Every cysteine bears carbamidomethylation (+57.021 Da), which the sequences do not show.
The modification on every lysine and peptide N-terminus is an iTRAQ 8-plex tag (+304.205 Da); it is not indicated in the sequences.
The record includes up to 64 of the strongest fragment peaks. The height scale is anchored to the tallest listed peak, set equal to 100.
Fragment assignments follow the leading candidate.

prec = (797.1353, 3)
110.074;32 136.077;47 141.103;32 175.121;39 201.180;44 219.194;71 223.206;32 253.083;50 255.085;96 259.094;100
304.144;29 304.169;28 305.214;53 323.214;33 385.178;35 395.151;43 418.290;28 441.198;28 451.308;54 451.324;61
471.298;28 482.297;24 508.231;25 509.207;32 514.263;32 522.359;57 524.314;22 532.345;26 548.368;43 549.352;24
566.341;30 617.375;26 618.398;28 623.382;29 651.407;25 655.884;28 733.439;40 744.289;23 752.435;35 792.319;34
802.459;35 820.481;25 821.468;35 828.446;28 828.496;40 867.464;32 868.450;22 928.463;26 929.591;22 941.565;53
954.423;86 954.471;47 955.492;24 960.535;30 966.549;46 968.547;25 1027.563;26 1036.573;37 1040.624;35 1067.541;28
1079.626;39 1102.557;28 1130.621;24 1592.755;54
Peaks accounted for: 451.32 = y1, 522.36 = y2, 752.44 = y4, 867.46 = y5, 966.55 = y6, 1079.63 = y7, 418.29 = b1, 828.50 = b6, 941.57 = b7, 1040.62 = b8, 305.21 = intact tag
Proposed sequence: LAAGPNIVGNVIVDETAK
Est. probability: 0.98
Close rivals: none
Modifications: only the fixed ones
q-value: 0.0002
Measured neutral mass: 2388.384 Da
Residues whose order the peaks leave open: A2-N6, G9-V11, E15-T16

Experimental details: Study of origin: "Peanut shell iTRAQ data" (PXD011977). Source species: Arachis hypogaea. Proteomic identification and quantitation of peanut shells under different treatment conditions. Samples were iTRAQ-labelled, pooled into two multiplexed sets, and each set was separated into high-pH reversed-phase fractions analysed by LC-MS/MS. Sample details: run type: fraction series; material: shell; extract: high-pH reversed-phase peptide fraction; itraq channels: mixed treatment conditions. Digested with trypsin. The measurements were made on TripleTOF 5600.